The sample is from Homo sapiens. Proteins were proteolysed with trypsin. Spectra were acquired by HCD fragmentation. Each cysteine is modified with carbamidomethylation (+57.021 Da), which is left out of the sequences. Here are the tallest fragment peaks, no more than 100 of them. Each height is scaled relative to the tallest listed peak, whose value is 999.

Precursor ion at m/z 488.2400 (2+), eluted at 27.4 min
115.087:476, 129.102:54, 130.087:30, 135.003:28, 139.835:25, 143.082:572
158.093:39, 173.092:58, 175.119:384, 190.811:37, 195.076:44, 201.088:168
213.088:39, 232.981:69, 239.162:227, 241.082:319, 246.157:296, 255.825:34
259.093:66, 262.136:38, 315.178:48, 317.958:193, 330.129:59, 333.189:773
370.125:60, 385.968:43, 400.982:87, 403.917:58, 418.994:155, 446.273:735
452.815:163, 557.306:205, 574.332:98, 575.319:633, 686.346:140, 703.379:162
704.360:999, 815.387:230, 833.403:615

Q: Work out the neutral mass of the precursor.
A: 974.465 Da, found by subtracting 1.00728 from the m/z and multiplying the difference by 2.

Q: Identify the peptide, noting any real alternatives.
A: AAEEQ[Deamidated]LSAR
P(correct): 0.99

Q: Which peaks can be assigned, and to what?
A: a(2)+ 115.09 | b(2)+ 143.08 | y(1)-NH3+ 158.09 | internal-AE-CO 173.09 | y(1)+ 175.12 | internal-AE 201.09 | internal-EE-H2O 241.08 | y(2)+ 246.16 | internal-EE 259.09 | y(3)-H2O+ 315.18 | internal-AEE 330.13 | y(3)+ 333.19 | y(4)+ 446.27 | y(5)-H2O+ 557.31 | y(5)+ 575.32 | y(6)-H2O+ 686.35 | y(6)+ 704.36 | y(7)-H2O+ 815.39 | y(7)+ 833.40

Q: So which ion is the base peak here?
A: m/z 704.360 = y(6)+; the last 6 residues (EQLSAR), charge 1+.

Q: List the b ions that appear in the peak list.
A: b2.

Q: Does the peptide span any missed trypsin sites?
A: The peptide contains none.

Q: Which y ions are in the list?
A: y1, y2, y3, y4, y5, y6 and y7.